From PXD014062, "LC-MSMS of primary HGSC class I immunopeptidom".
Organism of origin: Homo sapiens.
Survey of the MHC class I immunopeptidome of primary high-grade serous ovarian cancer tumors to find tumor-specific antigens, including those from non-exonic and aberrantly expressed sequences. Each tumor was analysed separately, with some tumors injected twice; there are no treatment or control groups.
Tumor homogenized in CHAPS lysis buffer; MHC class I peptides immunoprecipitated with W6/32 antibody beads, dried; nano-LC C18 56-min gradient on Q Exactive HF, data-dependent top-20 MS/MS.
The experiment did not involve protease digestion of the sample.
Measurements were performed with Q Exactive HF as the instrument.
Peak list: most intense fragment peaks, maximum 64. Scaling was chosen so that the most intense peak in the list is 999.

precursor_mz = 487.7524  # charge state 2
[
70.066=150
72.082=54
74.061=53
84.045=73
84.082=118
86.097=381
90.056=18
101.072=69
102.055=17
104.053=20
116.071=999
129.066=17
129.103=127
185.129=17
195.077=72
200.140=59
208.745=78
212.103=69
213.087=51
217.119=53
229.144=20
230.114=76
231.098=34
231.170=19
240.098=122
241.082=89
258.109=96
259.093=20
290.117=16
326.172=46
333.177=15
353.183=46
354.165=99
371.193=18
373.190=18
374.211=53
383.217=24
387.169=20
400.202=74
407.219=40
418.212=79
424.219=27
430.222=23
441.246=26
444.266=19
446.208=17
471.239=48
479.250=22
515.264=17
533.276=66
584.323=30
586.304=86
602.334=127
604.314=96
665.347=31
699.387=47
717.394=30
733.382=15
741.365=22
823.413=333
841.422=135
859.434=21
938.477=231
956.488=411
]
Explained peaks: {"y1 +P": 116.071, "y2 +T": 217.119, "y5 +KMG": 533.276, "y6 +A": 604.314, "y7 +I": 717.394, "b2 +QE": 258.109, "b3 +I": 371.193, "b8": 859.434, "b8²⁺": 430.222, "y4-H2O": 387.169, "y5-H2O": 515.264, "y6-H2O": 586.304, "y7-H2O": 699.387, "b2-H2O": 240.098, "b2-NH3": 241.082, "b3-H2O": 353.183, "b3-NH3": 354.165, "b4-H2O": 424.219, "b7-NH3": 741.365, "b8-H2O": 841.422, "a1": 101.072, "a2": 230.114, "int(IA)": 185.129, "int(AK)": 200.140, "int(MGT)": 290.117, "int(KMGT)": 418.212, "int(IAKM)": 444.266, "immonium P": 70.066, "immonium T": 74.061, "immonium E-H2O": 84.045, "immonium K-NH3": 84.082, "immonium L/I": 86.097, "immonium E": 102.055, "immonium M": 104.053}
Possible identities:
1. QEIAKMGTP [very high]
Formula: C41H71N11O14S | Calculated monoisotopic mass: 973.4903 Da | Precursor error: -0.0 ppm | Precursor neutral mass: 973.490 Da